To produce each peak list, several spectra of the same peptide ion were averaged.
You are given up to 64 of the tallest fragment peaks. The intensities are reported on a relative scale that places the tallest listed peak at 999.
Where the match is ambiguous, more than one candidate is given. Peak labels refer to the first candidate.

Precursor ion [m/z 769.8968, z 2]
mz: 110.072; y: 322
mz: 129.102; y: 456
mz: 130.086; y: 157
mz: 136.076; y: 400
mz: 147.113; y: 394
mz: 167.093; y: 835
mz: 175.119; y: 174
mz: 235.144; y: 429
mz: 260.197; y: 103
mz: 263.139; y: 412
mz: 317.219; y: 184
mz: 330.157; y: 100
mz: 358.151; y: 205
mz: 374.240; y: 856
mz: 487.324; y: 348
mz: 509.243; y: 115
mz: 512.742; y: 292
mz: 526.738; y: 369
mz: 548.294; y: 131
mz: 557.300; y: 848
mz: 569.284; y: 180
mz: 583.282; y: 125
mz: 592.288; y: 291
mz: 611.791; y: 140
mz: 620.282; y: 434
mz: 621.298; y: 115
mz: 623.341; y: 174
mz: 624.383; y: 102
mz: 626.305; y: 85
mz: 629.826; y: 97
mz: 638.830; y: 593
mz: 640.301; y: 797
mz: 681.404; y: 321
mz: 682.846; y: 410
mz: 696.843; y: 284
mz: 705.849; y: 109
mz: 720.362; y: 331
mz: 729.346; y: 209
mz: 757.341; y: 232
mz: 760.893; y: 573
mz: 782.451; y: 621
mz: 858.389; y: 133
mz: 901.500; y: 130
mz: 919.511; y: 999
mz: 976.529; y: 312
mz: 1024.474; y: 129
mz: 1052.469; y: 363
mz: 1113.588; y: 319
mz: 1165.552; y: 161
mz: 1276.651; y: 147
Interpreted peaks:
  919.511 y9
  374.240 y4
  557.300 y10(2+)
  640.301 b11(2+)
  782.451 y8
  638.830 y11(2+)
  760.893 p-H2O(2+)
  129.102 y1-H2O
  620.282 b4
  235.144 a2
  263.139 b2
  136.076 Imm-Y
  147.113 y1
  526.738 b8(2+)
  1052.469 b8
  487.324 y5
  720.362 y12(2+)
  110.072 Imm-H
  681.404 y7
  1113.588 y10
  592.288 a4
  696.843 b12(2+)
  757.341 b5
  729.346 a5
  358.151 internal YH(+57.02)
  317.219 y3
  1165.552 b9
  130.086 y1-NH3
  1276.651 y11
  611.791 b10(2+)
  858.389 b6
  548.294 y10-H2O(2+)
  901.500 y9-H2O
  1024.474 a8
  583.282 b9(2+)
  260.197 y2
  624.383 y6
  330.157 internal YH(+57.02)-CO
  629.826 y11-H2O(2+)
ID: VYYH(+57.02)HTGHIGGIK [secure]
Elemental formula: C71H103N21O18; Matched intensity: 83%; Bond coverage: 12 of 12; Stretches of unproven order: none

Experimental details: The sample comes from Escherichia coli. Fragmentation by HCD.